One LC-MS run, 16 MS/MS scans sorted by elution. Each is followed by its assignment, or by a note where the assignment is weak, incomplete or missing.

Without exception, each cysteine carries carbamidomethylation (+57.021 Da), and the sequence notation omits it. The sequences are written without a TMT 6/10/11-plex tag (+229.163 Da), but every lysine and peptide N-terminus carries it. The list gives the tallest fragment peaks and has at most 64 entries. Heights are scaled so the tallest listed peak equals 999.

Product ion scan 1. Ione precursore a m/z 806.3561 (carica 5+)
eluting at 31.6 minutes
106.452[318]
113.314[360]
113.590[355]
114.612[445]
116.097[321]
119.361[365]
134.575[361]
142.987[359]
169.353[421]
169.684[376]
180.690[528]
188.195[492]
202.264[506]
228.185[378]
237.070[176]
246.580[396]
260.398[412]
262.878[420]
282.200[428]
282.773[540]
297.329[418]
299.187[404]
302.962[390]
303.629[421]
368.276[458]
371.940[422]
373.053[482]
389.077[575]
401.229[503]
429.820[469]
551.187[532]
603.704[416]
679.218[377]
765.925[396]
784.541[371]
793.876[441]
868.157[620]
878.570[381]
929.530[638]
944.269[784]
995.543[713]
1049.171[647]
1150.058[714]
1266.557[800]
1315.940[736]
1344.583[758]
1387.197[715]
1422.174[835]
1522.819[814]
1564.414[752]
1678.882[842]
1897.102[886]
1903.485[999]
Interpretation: DYPYTDPYYTMHRYSVYSDDCSTYSRSYSR (0.60)
Fragment annotation: 1266.557 -> y10

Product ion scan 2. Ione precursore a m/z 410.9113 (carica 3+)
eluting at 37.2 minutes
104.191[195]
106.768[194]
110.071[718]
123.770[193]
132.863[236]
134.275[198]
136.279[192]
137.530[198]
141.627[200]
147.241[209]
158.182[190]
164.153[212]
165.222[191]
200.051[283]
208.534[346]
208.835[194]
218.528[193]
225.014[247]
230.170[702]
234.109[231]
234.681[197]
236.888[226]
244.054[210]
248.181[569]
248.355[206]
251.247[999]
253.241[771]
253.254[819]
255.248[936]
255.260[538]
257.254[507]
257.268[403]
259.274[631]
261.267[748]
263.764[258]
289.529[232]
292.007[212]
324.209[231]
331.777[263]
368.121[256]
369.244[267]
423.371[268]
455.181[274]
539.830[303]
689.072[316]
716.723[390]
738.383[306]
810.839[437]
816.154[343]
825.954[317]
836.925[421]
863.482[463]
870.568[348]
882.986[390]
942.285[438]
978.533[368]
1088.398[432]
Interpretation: no confident match

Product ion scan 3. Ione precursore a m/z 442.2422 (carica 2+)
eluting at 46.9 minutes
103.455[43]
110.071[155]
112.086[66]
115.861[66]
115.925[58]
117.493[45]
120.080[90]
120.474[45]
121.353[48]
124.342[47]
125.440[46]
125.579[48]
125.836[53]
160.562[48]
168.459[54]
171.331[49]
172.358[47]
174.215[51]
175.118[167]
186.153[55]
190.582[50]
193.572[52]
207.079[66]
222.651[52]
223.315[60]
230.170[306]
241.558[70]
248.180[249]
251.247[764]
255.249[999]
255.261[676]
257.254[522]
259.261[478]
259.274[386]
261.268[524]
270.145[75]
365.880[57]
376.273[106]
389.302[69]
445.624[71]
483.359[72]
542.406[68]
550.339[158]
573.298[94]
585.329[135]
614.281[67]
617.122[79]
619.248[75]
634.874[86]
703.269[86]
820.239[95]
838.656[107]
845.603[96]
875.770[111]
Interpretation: no reliable match

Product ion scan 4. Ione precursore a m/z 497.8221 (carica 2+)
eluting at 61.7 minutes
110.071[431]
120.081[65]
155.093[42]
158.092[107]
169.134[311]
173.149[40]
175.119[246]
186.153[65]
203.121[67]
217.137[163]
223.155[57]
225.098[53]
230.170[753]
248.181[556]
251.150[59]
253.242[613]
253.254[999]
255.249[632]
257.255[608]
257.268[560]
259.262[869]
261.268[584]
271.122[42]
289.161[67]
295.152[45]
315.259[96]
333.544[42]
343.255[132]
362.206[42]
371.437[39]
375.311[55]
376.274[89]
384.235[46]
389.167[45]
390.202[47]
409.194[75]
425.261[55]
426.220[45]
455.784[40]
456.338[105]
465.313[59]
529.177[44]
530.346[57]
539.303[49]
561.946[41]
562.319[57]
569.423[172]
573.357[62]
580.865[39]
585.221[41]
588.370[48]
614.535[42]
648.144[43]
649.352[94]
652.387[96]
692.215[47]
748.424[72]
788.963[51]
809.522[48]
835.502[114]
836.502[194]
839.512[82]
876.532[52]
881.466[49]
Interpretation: LIIHGGR (0.75)
Fragment annotation: 230.170 -> intact tag, 110.071 -> imm. H, 175.119 -> y1, 569.423 -> b3, 343.255 -> b1, 158.092 -> y1-17, 456.338 -> b2, 652.387 -> y6, 315.259 -> a1, 409.194 -> y4-17, 289.161 -> y3, 539.303 -> y5, 426.220 -> y4

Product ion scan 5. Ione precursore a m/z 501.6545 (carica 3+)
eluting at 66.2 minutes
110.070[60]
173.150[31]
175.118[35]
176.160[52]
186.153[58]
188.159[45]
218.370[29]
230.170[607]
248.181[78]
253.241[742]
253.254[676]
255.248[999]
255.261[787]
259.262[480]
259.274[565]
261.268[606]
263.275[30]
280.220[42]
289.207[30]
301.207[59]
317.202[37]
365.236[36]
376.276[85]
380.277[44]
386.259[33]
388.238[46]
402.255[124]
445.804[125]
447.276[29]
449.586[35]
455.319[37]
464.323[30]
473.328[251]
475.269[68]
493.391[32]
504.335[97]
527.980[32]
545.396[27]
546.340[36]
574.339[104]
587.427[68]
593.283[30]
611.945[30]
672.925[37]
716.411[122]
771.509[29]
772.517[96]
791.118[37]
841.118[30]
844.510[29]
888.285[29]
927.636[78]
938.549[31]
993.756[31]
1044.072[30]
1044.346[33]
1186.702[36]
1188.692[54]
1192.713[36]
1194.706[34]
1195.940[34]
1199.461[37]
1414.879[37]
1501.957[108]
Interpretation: not identified

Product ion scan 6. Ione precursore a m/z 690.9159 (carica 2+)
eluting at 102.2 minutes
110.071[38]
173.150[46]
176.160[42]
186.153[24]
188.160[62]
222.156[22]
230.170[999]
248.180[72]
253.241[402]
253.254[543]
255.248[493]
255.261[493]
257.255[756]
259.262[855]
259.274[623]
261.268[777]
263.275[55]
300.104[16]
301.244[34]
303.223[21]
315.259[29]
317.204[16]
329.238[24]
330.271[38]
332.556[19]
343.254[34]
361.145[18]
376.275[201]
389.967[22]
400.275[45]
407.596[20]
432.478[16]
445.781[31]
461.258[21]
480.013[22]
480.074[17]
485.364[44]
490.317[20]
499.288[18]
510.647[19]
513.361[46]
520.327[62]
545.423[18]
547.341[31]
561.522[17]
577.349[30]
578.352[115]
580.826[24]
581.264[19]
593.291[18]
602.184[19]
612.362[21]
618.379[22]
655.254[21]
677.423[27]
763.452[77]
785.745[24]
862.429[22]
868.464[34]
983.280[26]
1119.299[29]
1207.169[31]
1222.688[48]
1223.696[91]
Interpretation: LGLYSAGNK (0.85)
Fragment annotation: 230.170 -> intact tag, 376.275 -> y1, 763.452 -> b5, 513.361 -> b3, 400.275 -> b2, 485.364 -> a3, 343.254 -> b1, 868.464 -> y6, 547.341 -> y3, 315.259 -> a1, 618.379 -> y4, 490.317 -> y2

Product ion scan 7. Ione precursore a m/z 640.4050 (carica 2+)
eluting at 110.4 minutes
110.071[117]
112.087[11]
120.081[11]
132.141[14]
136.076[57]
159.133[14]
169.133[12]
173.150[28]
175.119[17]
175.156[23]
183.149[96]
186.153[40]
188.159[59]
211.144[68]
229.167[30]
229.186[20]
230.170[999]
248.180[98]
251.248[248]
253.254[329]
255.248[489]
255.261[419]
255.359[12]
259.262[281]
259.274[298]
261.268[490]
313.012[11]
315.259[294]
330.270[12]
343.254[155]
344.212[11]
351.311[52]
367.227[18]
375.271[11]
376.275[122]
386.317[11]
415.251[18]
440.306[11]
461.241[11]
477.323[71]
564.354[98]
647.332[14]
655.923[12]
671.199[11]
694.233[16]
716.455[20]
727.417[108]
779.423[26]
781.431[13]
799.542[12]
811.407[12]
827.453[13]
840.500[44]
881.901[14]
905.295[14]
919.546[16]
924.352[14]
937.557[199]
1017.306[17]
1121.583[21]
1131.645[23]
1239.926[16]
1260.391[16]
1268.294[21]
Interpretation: IPLYSTK (0.90)
Fragment annotation: 230.170 -> intact tag, 315.259 -> a1, 937.557 -> y6, 343.254 -> b1, 376.275 -> y1, 727.417 -> y4, 564.354 -> y3, 477.323 -> y2, 136.076 -> imm. Y, 840.500 -> y5, 716.455 -> b4, 919.546 -> y6-18, 461.241 -> internal PLYS, 440.306 -> b2

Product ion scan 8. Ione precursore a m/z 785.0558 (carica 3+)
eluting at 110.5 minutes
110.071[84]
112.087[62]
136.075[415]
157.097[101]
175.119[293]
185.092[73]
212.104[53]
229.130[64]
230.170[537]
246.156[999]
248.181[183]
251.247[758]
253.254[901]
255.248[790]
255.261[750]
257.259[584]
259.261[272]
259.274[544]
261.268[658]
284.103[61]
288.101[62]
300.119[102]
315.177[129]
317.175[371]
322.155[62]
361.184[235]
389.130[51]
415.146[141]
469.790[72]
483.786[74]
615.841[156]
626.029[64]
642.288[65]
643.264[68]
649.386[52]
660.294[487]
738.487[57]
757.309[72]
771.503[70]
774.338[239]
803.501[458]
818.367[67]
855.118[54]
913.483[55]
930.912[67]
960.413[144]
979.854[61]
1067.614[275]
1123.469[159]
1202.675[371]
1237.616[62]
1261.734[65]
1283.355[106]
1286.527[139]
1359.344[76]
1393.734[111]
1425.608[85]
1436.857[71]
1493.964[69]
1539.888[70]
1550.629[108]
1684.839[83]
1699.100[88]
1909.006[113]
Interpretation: not identified

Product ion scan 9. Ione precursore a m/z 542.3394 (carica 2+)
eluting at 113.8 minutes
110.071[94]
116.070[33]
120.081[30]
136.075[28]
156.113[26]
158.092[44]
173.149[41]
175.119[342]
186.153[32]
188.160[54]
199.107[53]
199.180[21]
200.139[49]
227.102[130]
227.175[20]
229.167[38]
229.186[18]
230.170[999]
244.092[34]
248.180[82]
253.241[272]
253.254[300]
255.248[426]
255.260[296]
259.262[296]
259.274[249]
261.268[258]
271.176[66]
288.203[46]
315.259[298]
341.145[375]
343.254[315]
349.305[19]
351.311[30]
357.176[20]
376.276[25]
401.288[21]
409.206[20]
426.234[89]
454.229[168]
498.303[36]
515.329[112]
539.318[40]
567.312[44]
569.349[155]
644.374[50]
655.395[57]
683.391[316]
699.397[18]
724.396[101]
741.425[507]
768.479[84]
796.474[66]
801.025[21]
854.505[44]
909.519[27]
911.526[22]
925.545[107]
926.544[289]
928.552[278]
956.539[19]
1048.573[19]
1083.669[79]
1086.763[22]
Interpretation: IPENLLR (0.95)
Fragment annotation: 230.170 -> intact tag, 741.425 -> y6, 341.145 -> internal PEN, 175.119 -> y1, 683.391 -> b4, 343.254 -> b1, 315.259 -> a1, 454.229 -> internal PENL, 569.349 -> b3, 515.329 -> y4, 724.396 -> y6-17, 768.479 -> a5, 1083.669 -> parent, 271.176 -> y2-17, 796.474 -> b5, 655.395 -> a4, 644.374 -> y5, 288.203 -> y2, 158.092 -> y1-17, 567.312 -> internal PENLL, 498.303 -> y4-17, 401.288 -> y3, 357.176 -> internal ENL

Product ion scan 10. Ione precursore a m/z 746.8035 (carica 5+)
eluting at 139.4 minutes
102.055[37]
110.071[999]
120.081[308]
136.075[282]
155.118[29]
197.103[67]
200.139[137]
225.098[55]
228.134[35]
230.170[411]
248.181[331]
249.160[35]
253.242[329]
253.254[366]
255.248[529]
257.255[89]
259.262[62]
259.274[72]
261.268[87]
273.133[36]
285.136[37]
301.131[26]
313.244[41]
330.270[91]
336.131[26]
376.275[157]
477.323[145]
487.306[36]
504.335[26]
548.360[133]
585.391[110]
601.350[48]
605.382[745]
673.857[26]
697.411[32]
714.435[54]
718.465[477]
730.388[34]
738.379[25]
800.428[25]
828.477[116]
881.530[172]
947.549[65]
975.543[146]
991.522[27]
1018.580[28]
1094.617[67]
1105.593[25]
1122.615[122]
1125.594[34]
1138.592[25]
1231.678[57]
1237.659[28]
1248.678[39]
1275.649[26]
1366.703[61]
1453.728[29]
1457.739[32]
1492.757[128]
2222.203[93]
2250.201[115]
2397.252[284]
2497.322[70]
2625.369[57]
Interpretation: no peptide assigned

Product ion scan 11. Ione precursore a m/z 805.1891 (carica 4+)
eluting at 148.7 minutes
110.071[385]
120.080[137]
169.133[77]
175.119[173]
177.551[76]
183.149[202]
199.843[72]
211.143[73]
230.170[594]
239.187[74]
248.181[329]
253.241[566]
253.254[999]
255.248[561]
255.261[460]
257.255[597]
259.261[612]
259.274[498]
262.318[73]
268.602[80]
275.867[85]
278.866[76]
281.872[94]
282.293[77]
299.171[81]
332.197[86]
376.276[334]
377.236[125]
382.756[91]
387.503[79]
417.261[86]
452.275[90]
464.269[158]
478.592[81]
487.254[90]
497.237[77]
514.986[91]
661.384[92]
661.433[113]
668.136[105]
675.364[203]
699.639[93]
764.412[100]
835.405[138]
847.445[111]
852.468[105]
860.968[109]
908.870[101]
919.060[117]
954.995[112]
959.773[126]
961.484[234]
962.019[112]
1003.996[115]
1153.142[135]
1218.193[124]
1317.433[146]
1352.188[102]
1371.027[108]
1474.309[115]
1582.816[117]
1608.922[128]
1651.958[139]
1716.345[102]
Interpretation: unknown

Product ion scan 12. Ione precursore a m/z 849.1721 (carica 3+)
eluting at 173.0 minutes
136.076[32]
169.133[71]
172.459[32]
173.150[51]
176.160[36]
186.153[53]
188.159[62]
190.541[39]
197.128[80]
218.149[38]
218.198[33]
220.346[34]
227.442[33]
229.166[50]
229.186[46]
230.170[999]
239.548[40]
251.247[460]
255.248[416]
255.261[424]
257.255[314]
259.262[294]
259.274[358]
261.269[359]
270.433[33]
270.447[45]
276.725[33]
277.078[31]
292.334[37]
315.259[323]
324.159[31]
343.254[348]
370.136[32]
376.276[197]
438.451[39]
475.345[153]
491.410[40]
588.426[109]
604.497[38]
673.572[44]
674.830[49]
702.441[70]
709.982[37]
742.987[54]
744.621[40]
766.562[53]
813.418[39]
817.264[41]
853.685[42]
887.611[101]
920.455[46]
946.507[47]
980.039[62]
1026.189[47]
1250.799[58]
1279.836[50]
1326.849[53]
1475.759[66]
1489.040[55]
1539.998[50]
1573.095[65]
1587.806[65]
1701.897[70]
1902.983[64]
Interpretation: LPVYEDDRTNIISVLIVK (0.90)
Fragment annotation: 230.170 -> intact tag, 343.254 -> b1, 315.259 -> a1, 376.276 -> y1, 475.345 -> y2, 588.426 -> y3, 887.611 -> y6, 702.441 -> b4, 742.987 -> y11^2, 946.507 -> b6, 136.076 -> imm. Y

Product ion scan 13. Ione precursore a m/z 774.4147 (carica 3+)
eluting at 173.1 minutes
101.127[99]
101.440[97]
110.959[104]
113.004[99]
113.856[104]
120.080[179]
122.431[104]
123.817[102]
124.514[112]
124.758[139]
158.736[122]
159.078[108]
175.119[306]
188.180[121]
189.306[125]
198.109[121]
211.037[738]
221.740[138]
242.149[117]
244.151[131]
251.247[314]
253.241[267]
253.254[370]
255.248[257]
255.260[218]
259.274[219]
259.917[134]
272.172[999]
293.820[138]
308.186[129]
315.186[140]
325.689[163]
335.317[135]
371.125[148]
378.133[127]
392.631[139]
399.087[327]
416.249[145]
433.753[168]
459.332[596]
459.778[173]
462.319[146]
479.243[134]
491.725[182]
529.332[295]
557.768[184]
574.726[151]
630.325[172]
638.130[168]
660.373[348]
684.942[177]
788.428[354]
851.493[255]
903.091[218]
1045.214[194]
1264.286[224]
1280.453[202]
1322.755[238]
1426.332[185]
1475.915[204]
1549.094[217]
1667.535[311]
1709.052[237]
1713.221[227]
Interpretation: WLMQLQQNLEAPGVPDPR (0.60)
Fragment annotation: 272.172 -> y2, 788.428 -> b4, 660.373 -> b3, 175.119 -> y1, 529.332 -> b2, 416.249 -> b1

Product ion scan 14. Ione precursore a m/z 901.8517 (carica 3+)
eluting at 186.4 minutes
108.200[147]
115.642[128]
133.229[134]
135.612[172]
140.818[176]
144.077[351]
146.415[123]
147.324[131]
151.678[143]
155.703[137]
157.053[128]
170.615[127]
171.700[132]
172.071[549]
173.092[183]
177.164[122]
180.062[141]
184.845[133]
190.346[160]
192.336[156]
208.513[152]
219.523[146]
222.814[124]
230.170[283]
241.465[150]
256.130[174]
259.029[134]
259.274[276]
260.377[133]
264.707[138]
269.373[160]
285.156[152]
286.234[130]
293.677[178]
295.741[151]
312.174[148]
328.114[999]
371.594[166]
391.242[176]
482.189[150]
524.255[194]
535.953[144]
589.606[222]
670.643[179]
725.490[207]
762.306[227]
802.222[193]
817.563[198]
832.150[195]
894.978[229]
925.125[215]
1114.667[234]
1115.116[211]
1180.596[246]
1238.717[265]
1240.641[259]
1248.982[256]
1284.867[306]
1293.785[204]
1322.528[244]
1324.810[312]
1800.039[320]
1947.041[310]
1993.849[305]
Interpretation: none found

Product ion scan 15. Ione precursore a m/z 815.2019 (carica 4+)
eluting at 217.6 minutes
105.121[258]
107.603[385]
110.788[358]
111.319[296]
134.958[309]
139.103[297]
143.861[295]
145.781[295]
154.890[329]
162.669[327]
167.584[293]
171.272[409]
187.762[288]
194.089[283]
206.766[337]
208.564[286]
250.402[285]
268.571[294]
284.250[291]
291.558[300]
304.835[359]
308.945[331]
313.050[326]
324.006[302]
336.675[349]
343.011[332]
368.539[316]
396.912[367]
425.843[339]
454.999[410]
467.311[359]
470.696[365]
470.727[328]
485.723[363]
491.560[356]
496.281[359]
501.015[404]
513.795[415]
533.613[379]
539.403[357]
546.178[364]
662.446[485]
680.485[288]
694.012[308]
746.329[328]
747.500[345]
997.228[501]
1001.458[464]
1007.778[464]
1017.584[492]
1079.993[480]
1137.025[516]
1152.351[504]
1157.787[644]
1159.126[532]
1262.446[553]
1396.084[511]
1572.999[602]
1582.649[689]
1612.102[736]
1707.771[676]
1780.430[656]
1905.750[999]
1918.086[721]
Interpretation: not identified

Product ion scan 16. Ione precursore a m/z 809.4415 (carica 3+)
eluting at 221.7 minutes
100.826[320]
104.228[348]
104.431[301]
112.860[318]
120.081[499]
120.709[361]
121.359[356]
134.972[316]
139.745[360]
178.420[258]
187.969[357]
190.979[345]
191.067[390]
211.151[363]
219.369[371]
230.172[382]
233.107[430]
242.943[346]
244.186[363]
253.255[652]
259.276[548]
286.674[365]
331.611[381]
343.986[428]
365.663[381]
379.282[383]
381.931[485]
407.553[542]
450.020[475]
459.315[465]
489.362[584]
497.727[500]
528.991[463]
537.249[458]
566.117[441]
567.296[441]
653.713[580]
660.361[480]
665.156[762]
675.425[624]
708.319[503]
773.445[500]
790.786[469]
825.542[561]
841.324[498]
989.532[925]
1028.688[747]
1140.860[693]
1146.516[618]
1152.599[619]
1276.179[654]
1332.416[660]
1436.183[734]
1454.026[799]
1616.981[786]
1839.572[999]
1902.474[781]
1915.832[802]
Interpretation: IADMINTMEVFSGLGEIK (0.55)
Fragment annotation: 675.425 -> y4, 489.362 -> y2, 773.445 -> b5, 120.081 -> imm. F, 660.361 -> b4, 230.172 -> intact tag

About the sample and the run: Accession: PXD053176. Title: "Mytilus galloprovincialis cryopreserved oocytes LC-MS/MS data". Organism: Mytilus galloprovincialis. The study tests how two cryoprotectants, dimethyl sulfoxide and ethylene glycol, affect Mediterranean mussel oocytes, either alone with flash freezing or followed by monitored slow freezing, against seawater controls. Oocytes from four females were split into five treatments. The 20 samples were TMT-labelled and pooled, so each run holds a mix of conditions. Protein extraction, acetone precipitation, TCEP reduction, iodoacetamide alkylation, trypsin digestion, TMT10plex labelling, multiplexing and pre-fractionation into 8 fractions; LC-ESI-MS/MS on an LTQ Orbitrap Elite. Sample conditions: material: oocytes; multiplexed conditions: seawater control, DMSO 1.5 M, ethylene glycol 1.5 M, each cryoprotectant with flash freezing or monitored slow freezing; fraction: 7. Enzyme used for proteolysis: trypsin. MS/MS acquired on LTQ Orbitrap Elite.